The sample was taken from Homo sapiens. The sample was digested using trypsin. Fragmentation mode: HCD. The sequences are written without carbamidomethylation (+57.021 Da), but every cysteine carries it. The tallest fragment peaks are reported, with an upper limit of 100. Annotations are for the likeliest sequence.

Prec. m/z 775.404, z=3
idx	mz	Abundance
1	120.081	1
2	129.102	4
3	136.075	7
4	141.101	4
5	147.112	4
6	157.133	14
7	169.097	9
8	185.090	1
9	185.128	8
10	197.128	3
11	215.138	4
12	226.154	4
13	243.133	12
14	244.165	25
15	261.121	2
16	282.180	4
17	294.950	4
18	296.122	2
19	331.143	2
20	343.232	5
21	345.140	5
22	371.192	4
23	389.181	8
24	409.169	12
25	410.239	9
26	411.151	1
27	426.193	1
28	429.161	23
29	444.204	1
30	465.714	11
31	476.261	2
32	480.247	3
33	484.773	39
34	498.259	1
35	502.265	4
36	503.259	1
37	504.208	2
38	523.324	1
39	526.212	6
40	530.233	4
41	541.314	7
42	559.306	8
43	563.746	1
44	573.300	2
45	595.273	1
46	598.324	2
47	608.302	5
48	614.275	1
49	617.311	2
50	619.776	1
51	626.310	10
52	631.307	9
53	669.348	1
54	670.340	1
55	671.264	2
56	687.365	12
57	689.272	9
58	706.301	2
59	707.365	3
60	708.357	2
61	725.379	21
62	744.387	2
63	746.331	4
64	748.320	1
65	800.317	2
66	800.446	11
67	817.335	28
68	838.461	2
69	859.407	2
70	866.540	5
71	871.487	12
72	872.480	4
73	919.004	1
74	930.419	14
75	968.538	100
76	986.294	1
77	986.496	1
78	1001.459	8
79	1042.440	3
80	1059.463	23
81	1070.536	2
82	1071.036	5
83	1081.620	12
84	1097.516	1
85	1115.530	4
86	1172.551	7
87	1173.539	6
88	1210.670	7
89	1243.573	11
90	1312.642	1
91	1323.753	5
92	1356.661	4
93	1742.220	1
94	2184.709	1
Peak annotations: y9 at 968.538, y9++ at 484.773, y2 at 244.165, internal PSED at 429.161, a2 at 157.133, y10 at 1081.620, y6 at 687.365, y8 at 871.487, internal LE at 243.133, b11 at 1243.573, y7 at 800.446, internal PALQSE at 626.310, internal PSEDPY at 689.272, internal PALQ at 410.239, internal PYQLE at 631.307, internal PA at 169.097, b9 at 1001.459, internal PYQ at 389.181, y5 at 559.306, b2 at 185.128, y10++ at 541.314, imm Y at 136.075, y11 at 1210.670, internal PSEDP at 526.212, y12 at 1323.753, y3 at 343.232, internal QSE at 345.140, internal PYQL at 502.265, b3 at 282.180, b12 at 1356.661, y1-H2O at 129.102, internal PA-CO at 141.101, internal QLE at 371.192, y1 at 147.112, internal LE-CO at 215.138, y2-H2O at 226.154, internal VP at 197.128, b5-H2O at 480.247, internal DPYQ at 504.208, y19++ at 1070.536, internal PY at 261.121, y9-NH3++ at 476.261, internal PYQLEL at 744.387, b10-NH3 at 1097.516, y6-H2O at 669.348, b6-H2O at 595.273, y6-NH3 at 670.340, b5 at 498.259, internal PS at 185.090
Best candidate: ALPSEDPYQLELPALQSEVPK, 99%
Modified residues: none | Elemental formula: C105H166N24O35 | Monoisotopic mass: 2323.1947 Da | Source protein: Cyclic AMP-responsive element-binding protein 3 (CREB3, O43889) | Protein positions: 268-288 | Protein's organism: Homo sapiens | Measured neutral mass: 2323.190 Da | Order not shown by the fragments: A1-L2, S4-E5, D6-Q9, S17-E18